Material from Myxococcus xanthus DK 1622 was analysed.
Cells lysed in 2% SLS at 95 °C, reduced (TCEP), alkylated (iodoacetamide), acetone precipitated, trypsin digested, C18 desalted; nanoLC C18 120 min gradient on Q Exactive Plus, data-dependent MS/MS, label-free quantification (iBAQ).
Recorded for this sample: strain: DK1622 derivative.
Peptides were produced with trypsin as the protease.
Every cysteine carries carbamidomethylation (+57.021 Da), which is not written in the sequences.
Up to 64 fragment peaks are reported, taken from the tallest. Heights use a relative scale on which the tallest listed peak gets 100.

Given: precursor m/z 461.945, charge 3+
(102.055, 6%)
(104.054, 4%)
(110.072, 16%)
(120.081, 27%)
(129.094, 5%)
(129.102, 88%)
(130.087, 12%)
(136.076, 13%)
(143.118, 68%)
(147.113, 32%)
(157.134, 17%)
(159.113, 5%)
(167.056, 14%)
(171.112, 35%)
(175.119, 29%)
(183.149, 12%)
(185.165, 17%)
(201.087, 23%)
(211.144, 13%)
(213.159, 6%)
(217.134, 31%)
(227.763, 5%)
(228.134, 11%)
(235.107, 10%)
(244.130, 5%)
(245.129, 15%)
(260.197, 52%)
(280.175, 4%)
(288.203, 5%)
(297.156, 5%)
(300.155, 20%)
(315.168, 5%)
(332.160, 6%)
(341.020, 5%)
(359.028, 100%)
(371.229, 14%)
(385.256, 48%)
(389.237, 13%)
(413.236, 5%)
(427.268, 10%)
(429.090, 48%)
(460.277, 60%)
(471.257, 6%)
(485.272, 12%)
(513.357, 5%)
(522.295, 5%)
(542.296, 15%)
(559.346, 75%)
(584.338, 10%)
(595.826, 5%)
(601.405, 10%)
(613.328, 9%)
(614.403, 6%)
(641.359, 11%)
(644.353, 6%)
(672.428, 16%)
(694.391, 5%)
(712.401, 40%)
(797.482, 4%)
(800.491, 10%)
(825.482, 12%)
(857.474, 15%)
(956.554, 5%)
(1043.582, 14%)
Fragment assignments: 147.113 (y1); 260.197 (y2); 389.237 (y3); 460.277 (y4); 559.346 (y5); 280.175 (y5++); 672.428 (y6); 800.491 (y8); 171.112 (b2); 485.272 (b5); 584.338 (b6); 641.359 (b7); 712.401 (b8); 825.482 (b9); 129.102 (y1-H2O); 130.087 (y1-NH3); 371.229 (y3-H2O); 694.391 (b8-H2O); 143.118 (a2); 797.482 (a9); 228.134 (internal AVG); 300.155 (internal VAE); 315.168 (internal DKA); 413.236 (internal IVAE); 102.055 (imm(E))
Putative peptide: GIDKAVGAIVAELK, probability 0.99
Modifications: none; Elemental formula: C62H110N16O19; Monoisotopic mass: 1382.8133 Da; Intensity explained: 51%; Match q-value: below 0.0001; Protein match: Chaperonin GroEL 2 (groEL2, Q1D2S1); Protein positions: 118-131; Taxon: Myxococcus xanthus; Order not fixed by the main ion series: G1-I2, D3-A5